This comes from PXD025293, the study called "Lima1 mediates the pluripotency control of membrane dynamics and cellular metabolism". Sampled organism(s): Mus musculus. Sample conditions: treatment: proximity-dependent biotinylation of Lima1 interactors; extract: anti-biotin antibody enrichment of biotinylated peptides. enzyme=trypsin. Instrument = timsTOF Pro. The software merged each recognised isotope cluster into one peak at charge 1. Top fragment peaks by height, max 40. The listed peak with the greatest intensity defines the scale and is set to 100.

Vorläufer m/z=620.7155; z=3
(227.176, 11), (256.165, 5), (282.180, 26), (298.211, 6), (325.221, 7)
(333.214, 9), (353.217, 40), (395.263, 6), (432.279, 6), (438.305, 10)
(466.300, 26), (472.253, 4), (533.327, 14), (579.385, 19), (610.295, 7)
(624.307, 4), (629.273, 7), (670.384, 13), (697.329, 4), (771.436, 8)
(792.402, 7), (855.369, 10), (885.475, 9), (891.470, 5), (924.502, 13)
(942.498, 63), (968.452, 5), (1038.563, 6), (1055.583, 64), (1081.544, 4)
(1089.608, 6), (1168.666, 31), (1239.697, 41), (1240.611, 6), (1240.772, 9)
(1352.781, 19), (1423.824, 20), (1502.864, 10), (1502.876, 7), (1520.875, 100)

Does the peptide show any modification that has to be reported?
Negative.

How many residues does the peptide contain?
18 residues in total.

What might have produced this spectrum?
LLIPAIAILGNTHTVSVK 0.99

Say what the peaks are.
y15+ 1520.875 | y10+ 1055.583 | y9+ 942.498 | y12+ 1239.697 | internal PAIA 353.217 | y11+ 1168.666 | internal PAIAI 466.300 | internal IPA 282.180 | y14+ 1423.824 | internal PAIAIL 579.385 | y13+ 1352.781 | y5+ 533.327 | y6+ 670.384 | b2+ 227.176 | y15-H2O+ 1502.864 | y3+ 333.214 | y8+ 885.475 | y7+ 771.436 | y10-NH3+ 1038.563 | y4+ 432.279 | internal IAI 298.211 | internal LIPA 395.263 | internal AIA 256.165

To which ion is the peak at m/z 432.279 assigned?
m/z 432.279 corresponds to y4+, i.e. the last 4 residues (VSVK), charge 1+.

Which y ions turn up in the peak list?
y3, y4, y5, y6, y7, y8, y9, y10, y11, y12, y13, y14 and y15.

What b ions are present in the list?
b2.

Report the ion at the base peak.
At m/z 1520.875: y15+, corresponding to the last 15 residues (PAIAILGNTHTVSVK), charge 1+.